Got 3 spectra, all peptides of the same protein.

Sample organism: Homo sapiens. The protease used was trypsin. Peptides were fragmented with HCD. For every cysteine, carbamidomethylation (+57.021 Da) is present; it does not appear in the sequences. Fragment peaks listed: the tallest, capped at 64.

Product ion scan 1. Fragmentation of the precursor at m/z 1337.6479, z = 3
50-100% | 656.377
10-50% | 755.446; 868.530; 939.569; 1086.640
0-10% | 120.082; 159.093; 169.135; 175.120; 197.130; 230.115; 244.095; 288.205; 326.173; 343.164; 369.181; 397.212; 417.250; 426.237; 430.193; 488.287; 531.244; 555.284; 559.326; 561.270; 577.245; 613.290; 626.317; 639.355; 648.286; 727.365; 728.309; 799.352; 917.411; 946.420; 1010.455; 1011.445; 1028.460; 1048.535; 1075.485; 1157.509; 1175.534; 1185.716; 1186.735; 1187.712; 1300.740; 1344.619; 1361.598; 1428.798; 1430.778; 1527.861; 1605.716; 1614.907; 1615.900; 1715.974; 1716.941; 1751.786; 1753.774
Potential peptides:
1. TQPVEATDDAFWDQFWADTATSVQDVFALVPAAEIR (confidence 99%)
Peak assignments: 656.377 y6, 755.446 y7, 1086.640 y10, 868.530 y8, 939.569 y9, 288.205 y2, 1428.798 y13, 230.115 b2, 343.164 internal VQD, 1300.740 y12, 1175.534 b11, 1185.716 y11, 326.173 internal PVE, 175.120 y1, 1028.460 b10, 244.095 internal DQ, 159.093 imm. W, 417.250 y3, 426.237 b4, 488.287 y4, 613.290 internal PVEATD, 369.181 internal PAAE, 397.212 internal PVEA, 626.317 b6, 1527.861 y14, 555.284 b5, 1157.509 b11-H2O, 639.355 y6-NH3, 1361.598 b12, 169.135 internal PV-CO, 120.082 imm. F, 197.130 internal PV, 1010.455 b10-H2O, 1615.900 y15 iso1, 559.326 y5, 430.193 internal SVQD, 1614.907 y15, 1011.445 b10-NH3, 727.365 b7, 577.245 internal FWDQ, 1751.786 b15

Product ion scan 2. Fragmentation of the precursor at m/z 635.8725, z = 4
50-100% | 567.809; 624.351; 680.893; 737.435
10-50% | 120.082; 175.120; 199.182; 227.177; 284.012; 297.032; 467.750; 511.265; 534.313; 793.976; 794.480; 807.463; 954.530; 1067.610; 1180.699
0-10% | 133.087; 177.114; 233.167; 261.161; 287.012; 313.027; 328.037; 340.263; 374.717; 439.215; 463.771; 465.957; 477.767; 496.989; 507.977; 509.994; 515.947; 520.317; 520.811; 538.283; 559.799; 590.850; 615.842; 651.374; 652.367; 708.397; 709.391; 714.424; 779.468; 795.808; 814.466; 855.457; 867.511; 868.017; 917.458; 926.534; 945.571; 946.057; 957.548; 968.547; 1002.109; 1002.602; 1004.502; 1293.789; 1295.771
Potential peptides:
1. VGLMHIGVFILLLLSGERNFGVR (confidence 99%)
Peak assignments: 624.351 y11^2, 680.893 y12^2, 567.809 y10^2, 737.435 y13^2, 954.530 b9, 511.265 y9^2, 1067.610 b10, 807.463 b8, 794.480 y14^2 iso1, 467.750 y8^2, 120.082 imm. F, 199.182 internal IL-CO, 1180.699 b11, 793.976 y14^2, 227.177 internal IL, 175.120 y1, 534.313 b10^2, 590.850 b11^2, 868.017 y15^2 iso1, 708.397 b7, 651.374 b6, 867.511 y15^2, 477.767 b9^2, 538.283 b5, 374.717 y6^2, 814.466 y22^3, 261.161 internal FI, 340.263 internal ILL, 1004.502 y9-NH3, 439.215 internal GLMH, 926.534 a9, 615.842 y11-NH3^2, 1293.789 b12, 233.167 internal FI-CO, 779.468 a8, 1002.109 y18^2, 917.458 y8-NH3

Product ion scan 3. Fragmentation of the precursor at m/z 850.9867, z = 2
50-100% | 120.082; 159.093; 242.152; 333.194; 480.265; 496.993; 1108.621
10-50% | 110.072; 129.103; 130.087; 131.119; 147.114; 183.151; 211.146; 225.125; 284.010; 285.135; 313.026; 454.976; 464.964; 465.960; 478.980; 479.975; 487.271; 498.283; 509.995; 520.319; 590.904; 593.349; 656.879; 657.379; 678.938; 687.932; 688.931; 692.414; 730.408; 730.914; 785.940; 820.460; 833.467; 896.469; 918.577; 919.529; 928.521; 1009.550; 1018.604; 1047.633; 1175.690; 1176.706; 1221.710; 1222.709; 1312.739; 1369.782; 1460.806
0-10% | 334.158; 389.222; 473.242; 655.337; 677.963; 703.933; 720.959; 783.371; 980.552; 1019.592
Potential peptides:
1. IQFHQELLVLFWK (confidence 99%)
Peak assignments: 242.152 b2, 333.194 y2, 159.093 imm. W, 480.265 y3, 1108.621 b9, 120.082 imm. F, 1009.550 b8, 896.469 b7, 657.379 y10^2 iso1, 730.914 y11^2 iso1, 593.349 y4, 1175.690 y9, 147.114 y1, 656.879 y10^2, 1222.709 b10 iso1, 730.408 y11^2, 1221.710 b10, 225.125 b2-NH3, 285.135 internal FH, 110.072 imm. H, 1312.739 y10, 129.103 y1-H2O, 692.414 y5, 1047.633 y8, 130.087 y1-NH3, 918.577 y7, 785.940 y12-NH3^2, 389.222 b3, 334.158 internal FW

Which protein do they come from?
Protein HID1 (HID1, Q8IV36).

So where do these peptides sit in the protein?
TQPVEATDDAFWDQFWADTATSVQDVFALVPAAEIR (21-56), IQFHQELLVLFWK (365-377), VGLMHIGVFILLLLSGERNFGVR (416-438).

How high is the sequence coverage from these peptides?
9% of the protein: 72 of 788 residues.